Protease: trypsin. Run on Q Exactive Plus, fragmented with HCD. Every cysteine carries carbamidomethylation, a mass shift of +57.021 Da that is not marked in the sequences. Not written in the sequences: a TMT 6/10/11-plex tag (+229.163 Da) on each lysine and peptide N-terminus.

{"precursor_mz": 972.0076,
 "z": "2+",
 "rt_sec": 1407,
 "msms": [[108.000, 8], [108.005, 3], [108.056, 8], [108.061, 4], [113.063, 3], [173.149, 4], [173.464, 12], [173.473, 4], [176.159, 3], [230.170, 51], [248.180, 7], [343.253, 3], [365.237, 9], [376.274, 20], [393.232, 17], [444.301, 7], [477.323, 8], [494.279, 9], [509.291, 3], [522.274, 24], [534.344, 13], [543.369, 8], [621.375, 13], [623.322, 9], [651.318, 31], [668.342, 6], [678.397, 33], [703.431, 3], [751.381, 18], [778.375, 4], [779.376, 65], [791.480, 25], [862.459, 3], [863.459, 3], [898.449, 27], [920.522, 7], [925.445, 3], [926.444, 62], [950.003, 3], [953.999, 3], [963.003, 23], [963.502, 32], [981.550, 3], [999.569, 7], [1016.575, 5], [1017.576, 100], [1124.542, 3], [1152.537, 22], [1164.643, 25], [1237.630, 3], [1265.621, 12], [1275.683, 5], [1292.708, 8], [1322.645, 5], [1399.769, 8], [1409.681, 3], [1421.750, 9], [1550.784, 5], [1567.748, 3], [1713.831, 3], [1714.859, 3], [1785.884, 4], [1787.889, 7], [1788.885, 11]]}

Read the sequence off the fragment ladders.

In neutral form, the 2+ precursor at m/z 972.0076 has a mass of 1942.001 Da.

Series: y; read from: C-terminus; start: water plus a proton (19.018):
y1 376.274: +357.256 = K(+229.16)
y2 477.323: +101.049 = T
y3 534.344: +57.021 = G
y4 621.375: +87.031 = S
y5 678.397: +57.022 = G
y6 791.480: +113.083 = L/I
y7 920.522: +129.042 = E
y8 1017.576: +97.054 = P
y9 1164.643: +147.067 = F
y10 1292.708: +128.065 = Q
y11 1421.750: +129.042 = E
y12 1550.784: +129.034 = E
MH+ exceeds the last y ion by 392.22, corresponding to Y with the terminal +229.16

b ladder (N-terminus first), start = proton (1.007):
b1 393.232: +392.225 = Y with the terminal +229.16
b2 522.274: +129.042 = E
b3 651.318: +129.044 = E
b4 779.376: +128.058 = Q
b5 926.444: +147.068 = F
b7 1152.537: +226.093 = possibly E + P
b8 1265.621: +113.084 = L/I
b9 1322.645: +57.024 = G
b10 1409.681: +87.036 = S
b12 1567.748: +158.067 = possibly A + S, or G + T
Beyond the last b ion, up to the whole peptide (MH+, less water): 357.25 = K(+229.16)

Sequence matched: YEEQFPELGSGTK (theoretical mass 1942.009 Da). Telling L from I takes more than these masses.

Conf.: confident
Fragment assignments: 376.274 y1, 477.323 y2, 534.344 y3, 621.375 y4, 678.397 y5, 791.480 y6, 920.522 y7, 1017.576 y8, 509.291 y8^2, 1164.643 y9, 1292.708 y10, 1421.750 y11, 1550.784 y12, 393.232 b1, 522.274 b2, 651.318 b3, 779.376 b4, 926.444 b5, 1152.537 b7, 1265.621 b8, 1322.645 b9, 1409.681 b10, 1567.748 b12, 999.569 y8-H2O, 1275.683 y10-NH3, 365.237 a1, 494.279 a2, 623.322 a3, 751.381 a4, 898.449 a5, 1124.542 a7, 1237.630 a8, 963.003 precursor-H2O^2, 963.502 precursor-NH3^2, 230.170 tag ion